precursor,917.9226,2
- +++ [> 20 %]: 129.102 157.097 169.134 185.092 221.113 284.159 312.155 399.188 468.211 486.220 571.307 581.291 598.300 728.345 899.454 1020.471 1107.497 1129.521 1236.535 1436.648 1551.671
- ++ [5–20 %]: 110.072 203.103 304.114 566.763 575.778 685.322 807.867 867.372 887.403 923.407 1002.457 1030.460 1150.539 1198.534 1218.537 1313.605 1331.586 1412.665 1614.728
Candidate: SPVDSLESPHTYVSDTT - confident, 99%
Theoretical neutral mass: 1833.8269 Da; Backbone bonds with an ion: 12 of 16; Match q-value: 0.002; Measured neutral mass: 1833.831 Da
Annotated peaks: 221.113 is y2, 923.407 is y8, 1020.471 is y9, 1107.497 is y10, 1236.535 is y11, 1436.648 is y13, 1551.671 is y14, 185.092 is b2, 284.159 is b3, 399.188 is b4, 486.220 is b5, 728.345 is b7, 1150.539 is b11, 575.778 is b11^2, 1313.605 is b12, 1412.665 is b13, 1614.728 is b15, 807.867 is b15^2, 203.103 is y2-H2O, 1002.457 is y9-H2O, 1218.537 is y11-H2O, 468.211 is b5-H2O, 581.291 is b6-H2O, 566.763 is b11-H2O^2, 157.097 is a2, 304.114 is int. SDT, 312.155 is int. PVD, 598.300 is int. PHTYV, 110.072 is immonium H

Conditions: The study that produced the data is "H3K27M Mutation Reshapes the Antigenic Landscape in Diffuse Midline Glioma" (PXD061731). Organism of origin: Homo sapiens. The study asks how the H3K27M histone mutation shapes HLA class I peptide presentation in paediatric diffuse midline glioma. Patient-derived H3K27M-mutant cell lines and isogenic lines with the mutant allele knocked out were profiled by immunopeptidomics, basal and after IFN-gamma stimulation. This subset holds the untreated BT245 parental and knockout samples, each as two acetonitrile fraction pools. Prep note: protease digestion skipped. For these measurements the instrument was Orbitrap Exploris 480 and fragmentation was done by HCD.